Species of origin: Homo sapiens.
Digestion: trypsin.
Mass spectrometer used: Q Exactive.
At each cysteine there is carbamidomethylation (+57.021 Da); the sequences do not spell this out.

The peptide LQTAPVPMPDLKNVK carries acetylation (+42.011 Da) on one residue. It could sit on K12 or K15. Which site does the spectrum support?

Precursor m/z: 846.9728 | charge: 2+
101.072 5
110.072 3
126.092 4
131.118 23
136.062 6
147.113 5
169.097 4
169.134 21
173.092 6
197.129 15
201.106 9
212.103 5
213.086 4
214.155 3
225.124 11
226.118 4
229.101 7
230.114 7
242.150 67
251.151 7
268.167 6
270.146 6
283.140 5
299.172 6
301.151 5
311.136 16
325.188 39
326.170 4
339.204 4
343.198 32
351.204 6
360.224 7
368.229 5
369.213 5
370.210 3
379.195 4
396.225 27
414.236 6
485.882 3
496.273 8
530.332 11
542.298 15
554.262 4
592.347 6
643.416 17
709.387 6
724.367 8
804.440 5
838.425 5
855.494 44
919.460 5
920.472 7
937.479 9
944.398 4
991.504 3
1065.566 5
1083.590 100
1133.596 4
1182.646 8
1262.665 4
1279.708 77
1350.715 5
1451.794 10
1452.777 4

Ion evidence (y(1) at 147.113 and y(3) at 360.224) fits K12, not K15. LQTAPVPMPDLK[+42.0106]NVK, with K12 as the site.

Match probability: 90%
Peak annotations:
- Imm-Q, 101.072
- Imm-K(ac)-NH3, 126.092
- y(1), 147.113
- int(AP), 169.097
- int(PV-CO), 169.134
- int(TA), 173.092
- int(PV), 197.129
- int(PM-CO), 201.106
- int(QT-H2O), 212.103
- int(PD), 213.086
- a(2), 214.155
- b(2)-NH3, 225.124
- int(PM), 229.101
- int(QT), 230.114
- b(2), 242.150
- int(APV), 268.167
- int(TAP), 270.146
- int(QTA-H2O), 283.140
- int(QTA), 301.151
- b(3)-H2O, 325.188
- b(3)-NH3, 326.170
- b(3), 343.198
- y(3), 360.224
- int(TAPV), 369.213
- b(4)-H2O, 396.225
- b(4), 414.236
- y(4), 530.332
- y(9) 2+, 542.298
- int(PMPDL), 554.262
- b(6)-H2O, 592.347
- y(5), 643.416
- int(PDLK[+42.0106]NV), 709.387
- int(PMPDLK[+42.0106]), 724.367
- y(7), 855.494
- y(9), 1083.590
- y(10), 1182.646
- y(11), 1279.708
- y(13), 1451.794